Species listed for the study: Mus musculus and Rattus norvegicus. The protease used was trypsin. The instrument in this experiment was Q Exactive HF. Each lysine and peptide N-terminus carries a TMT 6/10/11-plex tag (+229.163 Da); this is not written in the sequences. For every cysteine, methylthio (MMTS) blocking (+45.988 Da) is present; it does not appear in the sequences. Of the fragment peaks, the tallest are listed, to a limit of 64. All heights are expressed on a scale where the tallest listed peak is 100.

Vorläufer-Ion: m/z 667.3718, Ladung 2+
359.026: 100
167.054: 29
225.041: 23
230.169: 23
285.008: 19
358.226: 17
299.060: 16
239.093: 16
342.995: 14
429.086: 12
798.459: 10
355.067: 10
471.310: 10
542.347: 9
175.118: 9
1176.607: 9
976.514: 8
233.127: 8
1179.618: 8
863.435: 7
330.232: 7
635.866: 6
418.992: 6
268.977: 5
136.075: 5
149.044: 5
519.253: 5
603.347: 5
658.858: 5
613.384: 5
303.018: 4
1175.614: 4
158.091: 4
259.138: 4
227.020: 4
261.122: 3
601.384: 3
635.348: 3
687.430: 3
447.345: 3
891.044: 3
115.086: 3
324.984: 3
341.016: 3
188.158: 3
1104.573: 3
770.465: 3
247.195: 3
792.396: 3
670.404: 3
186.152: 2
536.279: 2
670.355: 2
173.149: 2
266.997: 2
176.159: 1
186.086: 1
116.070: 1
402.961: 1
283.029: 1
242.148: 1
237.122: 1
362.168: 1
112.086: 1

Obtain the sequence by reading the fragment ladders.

The precursor, m/z 667.3718 with charge state 2+, has neutral mass 1332.729 Da.

Beginning at water plus a proton (19.018), read the y ions from the C-terminus:
y1 175.118: +156.100 = R
y(n) 536.279: +361.161 = a stretch that the mass alone does not identify
y(n) 792.396: +256.117 = a mass that would fit Q + Q
y(n) 863.435: +71.039 = A
y(n) 976.514: +113.079 = L/I
From the last y ion to the whole peptide (MH+): 357.22 = Q with the terminal +229.16

b series, read from the N-terminus, starting from a proton (1.007):
b1 358.226: +357.219 = Q with the terminal +229.16
b2 471.310: +113.084 = L/I
b3 542.347: +71.037 = A
b4 613.384: +71.037 = A
b5 670.404: +57.020 = G
b6 798.459: +128.055 = Q

Reading, N- to C-terminus: QLAAGQ<gap 361.161>R (unresolved stretches are given as masses). Any L could be I.

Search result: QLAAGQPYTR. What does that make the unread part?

PYT accounts for the 361.161 gap (calc. 361.164).
The peptide's calculated mass is 1332.735 Da.

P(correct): 0.99
Peak annotations: 175.118 -> y1 | 536.279 -> y4 | 792.396 -> y7 | 863.435 -> y8 | 976.514 -> y9 | 358.226 -> b1 | 471.310 -> b2 | 542.347 -> b3 | 613.384 -> b4 | 670.404 -> b5 | 798.459 -> b6 | 158.091 -> y1-NH3 | 259.138 -> y2-NH3 | 519.253 -> y4-NH3 | 330.232 -> a1 | 770.465 -> a6 | 658.858 -> prec-NH3++ | 362.168 -> int PYT | 112.086 -> R-NH3 immonium | 136.075 -> Y immonium | 230.169 -> intact tag